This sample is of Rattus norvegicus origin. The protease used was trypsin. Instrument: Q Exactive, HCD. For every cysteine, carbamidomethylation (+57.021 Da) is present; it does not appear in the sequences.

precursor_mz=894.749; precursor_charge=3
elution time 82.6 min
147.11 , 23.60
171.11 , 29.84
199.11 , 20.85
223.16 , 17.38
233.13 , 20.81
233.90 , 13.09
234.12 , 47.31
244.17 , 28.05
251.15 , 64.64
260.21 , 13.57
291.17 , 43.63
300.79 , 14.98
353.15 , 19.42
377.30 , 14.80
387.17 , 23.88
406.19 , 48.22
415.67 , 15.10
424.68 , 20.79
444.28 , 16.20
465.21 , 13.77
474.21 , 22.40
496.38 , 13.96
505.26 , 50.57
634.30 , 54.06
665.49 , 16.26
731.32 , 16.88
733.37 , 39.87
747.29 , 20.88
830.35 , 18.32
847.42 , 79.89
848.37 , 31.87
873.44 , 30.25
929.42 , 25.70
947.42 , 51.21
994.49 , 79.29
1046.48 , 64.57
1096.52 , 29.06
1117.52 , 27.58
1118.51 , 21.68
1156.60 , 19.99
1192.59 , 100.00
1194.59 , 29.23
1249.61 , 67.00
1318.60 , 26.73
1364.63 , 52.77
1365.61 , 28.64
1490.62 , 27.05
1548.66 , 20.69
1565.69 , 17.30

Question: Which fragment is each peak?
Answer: y1 = 147.11, y3 = 291.17, y4 = 406.19, y5 = 505.26, y6 = 634.30, y7 = 733.37, y8 = 847.42, y9 = 994.49, y11 = 1192.59, y12 = 1249.61, y13 = 1364.63, y15 = 1565.69, b2 = 251.15, b7 2+ = 424.68, b8 = 947.42, b8 2+ = 474.21, b9 = 1046.48, b10 = 1117.52, b12 = 1318.60, y14-NH3 2+ = 731.32, b7-H2O = 830.35, b7-H2O 2+ = 415.67, b8-H2O = 929.42, b8-H2O 2+ = 465.21, a2 = 223.16, internal VA = 171.11, internal PT = 199.11

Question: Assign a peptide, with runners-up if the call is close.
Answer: {"LHDEDHTVVASNN[+0.9840]GPTFNVEVDGSK": 0.95}

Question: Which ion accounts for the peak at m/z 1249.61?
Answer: Identity of m/z 1249.61: y12 - the last 12 residues (GPTFNVEVDGSK), charge 1+.